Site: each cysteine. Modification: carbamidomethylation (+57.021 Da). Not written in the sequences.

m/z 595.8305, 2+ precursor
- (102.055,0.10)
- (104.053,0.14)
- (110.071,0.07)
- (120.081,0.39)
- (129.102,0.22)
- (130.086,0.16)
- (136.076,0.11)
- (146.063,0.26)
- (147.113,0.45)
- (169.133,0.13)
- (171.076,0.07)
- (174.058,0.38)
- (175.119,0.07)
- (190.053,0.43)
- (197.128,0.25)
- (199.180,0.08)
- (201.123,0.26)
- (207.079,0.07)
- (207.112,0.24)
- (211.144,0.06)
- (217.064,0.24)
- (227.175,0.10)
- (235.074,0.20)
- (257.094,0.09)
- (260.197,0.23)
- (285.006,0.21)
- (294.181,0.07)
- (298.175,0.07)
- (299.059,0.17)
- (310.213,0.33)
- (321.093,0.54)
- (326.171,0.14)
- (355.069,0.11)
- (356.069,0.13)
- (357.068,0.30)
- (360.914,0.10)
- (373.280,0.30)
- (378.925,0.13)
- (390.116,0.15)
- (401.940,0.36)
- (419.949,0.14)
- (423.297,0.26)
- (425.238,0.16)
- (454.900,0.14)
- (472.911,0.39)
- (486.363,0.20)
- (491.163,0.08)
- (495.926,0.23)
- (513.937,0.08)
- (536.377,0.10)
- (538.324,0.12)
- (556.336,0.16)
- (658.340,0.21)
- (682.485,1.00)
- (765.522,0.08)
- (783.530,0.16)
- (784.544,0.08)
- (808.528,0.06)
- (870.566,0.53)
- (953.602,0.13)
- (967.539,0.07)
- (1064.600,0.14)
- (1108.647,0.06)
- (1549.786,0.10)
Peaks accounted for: y1 +K (147.113), y2 +L (260.197), y3 +L (373.280), y4 +I (486.363), y6 +PV (682.485), y7 +T (783.530), y8 +S (870.566), b1 +[+42.0106]-M (174.058), b2 +M[+15.9949] (321.093), y1-H2O (129.102), y1-NH3 (130.086), y7-H2O (765.522), y9-CH4SO (953.602), b2-CH4SO (257.094), b3-H2O (390.116), b4-H2O (491.163), a1 (146.063), internal-TPV (298.175), internal-PVI (310.213), internal-PVIL (423.297), internal-PVILL (536.377), imm M (104.053)
Ranking:
  [+42.0106]-MM[+15.9949]STPVILLK (likely, 70%)
  [+42.0106]-M[+15.9949]MSTPVILLK (unlikely, 30%)
Positional isomers that this scan does not fully resolve.
Source protein: T-complex protein 1 subunit eta (cct7, Q8JHG7); Species: Danio rerio; Measured neutral mass: 1189.646 Da

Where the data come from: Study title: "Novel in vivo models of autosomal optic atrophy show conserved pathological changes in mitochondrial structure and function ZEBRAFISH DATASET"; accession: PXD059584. Species sampled: Danio rerio. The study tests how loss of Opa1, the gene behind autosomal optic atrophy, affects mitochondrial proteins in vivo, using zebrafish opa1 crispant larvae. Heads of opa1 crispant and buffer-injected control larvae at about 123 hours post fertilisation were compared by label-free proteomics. The sample: material: larval heads. The proteins were cleaved with trypsin. The mass spectrometer used for acquisition was Q Exactive. Fragment m/z values are singly charged equivalents where a charge could be assigned, and as recorded otherwise.